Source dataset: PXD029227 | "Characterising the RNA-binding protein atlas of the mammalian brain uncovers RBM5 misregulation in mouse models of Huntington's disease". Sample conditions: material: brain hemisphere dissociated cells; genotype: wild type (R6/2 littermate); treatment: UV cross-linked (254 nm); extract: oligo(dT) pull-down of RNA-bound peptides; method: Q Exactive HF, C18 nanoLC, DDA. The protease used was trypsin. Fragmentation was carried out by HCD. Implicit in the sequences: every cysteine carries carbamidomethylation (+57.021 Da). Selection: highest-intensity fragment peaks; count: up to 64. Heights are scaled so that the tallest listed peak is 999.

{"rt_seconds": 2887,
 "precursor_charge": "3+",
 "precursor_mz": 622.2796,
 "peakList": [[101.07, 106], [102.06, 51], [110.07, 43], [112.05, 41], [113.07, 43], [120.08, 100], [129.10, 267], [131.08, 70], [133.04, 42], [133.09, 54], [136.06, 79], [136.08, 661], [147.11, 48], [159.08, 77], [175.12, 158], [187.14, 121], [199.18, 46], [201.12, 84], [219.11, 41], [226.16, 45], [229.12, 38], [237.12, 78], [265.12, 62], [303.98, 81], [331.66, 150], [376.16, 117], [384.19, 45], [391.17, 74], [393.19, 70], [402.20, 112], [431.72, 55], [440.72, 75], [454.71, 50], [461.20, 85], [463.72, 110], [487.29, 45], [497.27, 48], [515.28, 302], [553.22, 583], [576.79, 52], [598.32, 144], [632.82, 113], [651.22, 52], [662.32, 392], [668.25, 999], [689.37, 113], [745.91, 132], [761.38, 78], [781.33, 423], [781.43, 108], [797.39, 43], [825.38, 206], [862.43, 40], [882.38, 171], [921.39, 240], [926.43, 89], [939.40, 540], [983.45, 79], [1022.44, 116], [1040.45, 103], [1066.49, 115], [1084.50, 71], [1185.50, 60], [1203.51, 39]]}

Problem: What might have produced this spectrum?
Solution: KGTDIM[+15.9949]YTGTLDCW[+31.9898]R, probability 0.90

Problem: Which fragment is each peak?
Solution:
ion	m/z
GT-CO internal	131.08
C(cam) immonium	133.04
Y immonium	136.08
GT internal	159.08
y1	175.12
DI-CO internal	201.12
DI internal	229.12
YT-CO internal	237.12
YT internal	265.12
b6++	331.66
y2-NH3	376.16
b4-H2O	384.19
y5++	391.17
y2	393.19
b4	402.20
b8-H2O++	454.71
y7-H2O++	461.20
b8++	463.72
a5	487.29
b5-H2O	497.27
b5	515.28
y3	553.22
b6-CH4SO	598.32
y4-NH3	651.22
b6	662.32
y4	668.25
b7-CH4SO	761.38
y5	781.33
a7	797.39
b7	825.38
b8-CH4SO	862.43
y6	882.38
y7-H2O	921.39
b8	926.43
y7	939.40
b9	983.45
y8-H2O	1022.44
y8	1040.45
b10-H2O	1066.49
b10	1084.50
y9-H2O	1185.50
y9	1203.51

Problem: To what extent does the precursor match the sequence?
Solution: The deviation from the calculated m/z of 622.2783 is +2.1 ppm.